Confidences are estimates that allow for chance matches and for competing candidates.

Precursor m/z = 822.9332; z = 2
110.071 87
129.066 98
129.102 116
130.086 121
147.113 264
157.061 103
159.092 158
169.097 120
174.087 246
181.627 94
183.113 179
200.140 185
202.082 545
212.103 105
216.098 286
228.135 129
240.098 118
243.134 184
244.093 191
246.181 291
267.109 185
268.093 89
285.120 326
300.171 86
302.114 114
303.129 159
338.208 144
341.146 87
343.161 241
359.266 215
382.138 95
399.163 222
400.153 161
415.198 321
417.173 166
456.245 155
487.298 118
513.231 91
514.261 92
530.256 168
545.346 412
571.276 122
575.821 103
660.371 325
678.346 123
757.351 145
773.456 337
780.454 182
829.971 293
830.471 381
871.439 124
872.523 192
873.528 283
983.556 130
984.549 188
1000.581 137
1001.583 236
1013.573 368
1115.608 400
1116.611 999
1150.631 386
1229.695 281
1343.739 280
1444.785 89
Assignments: 147.113: y1, 246.181: y2, 359.266: y3, 545.346: y4, 660.371: y5, 773.456: y6, 872.523: y7, 1000.581: y8, 1115.608: y9, 202.082: b2, 303.129: b3, 417.173: b4, 530.256: b5, 129.102: y1-H2O, 130.086: y1-NH3, 983.556: y8-NH3, 285.120: b3-H2O, 399.163: b4-H2O, 513.231: b5-NH3, 174.087: a2, 343.161: NID internal, 415.198: IDW internal, 456.245: IDQV internal, 159.092: immonium W
Interpretation: NSTNIDQVIDWLVK, confident, 99%
Modified residues: none
Elemental formula: C73H117N19O24
Calculated mass: 1643.8519 Da
Precursor error: -0.0 ppm
Bond coverage: 12 of 13
Measured neutral mass: 1643.852 Da
Residues whose order the peaks leave open: N1-S2

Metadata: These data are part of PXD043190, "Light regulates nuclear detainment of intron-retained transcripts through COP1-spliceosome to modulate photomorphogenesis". Sample organism: Arabidopsis thaliana. Recorded for this sample: genotype: DCS3 overexpression (HA tag); treatment: immunoprecipitation bait DCS3 (HA tag). Proteolysis was carried out with trypsin. Spectra were acquired by HCD fragmentation; the instrument was Orbitrap Fusion.